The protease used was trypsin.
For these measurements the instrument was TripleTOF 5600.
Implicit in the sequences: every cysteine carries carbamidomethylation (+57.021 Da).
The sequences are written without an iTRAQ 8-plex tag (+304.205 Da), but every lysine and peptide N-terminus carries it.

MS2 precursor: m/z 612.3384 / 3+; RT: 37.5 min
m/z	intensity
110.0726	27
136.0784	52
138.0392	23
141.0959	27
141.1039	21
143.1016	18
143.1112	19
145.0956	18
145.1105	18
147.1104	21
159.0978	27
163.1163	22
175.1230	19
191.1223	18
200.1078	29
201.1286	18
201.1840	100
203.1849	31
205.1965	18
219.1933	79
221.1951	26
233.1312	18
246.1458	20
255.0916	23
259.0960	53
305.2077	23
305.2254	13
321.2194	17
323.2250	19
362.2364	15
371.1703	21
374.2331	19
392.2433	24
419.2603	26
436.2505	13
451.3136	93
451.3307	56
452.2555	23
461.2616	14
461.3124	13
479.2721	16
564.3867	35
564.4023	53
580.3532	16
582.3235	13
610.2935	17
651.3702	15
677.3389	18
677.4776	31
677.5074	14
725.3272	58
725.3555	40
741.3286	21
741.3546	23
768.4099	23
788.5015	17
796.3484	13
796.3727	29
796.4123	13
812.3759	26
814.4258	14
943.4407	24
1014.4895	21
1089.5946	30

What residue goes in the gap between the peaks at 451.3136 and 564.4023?
Here the gap is 113.0887, a match for leucine or isoleucine (L/I) with its residue mass of 113.0841.

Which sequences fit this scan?
SSM(+15.99)DAFAQILK (0.99)

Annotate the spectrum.
y1+ at 451.3136 | y2+ at 564.4023 | y3+ at 677.4776 | b1+ at 392.2433 | b2+ at 479.2721 | b4+ at 741.3286 | b5+ at 812.3759 | y4-NH3+ at 788.5015 | b2-H2O+ at 461.2616 | b4-CH4SO+ at 677.3389 | cleaved tag at 305.2077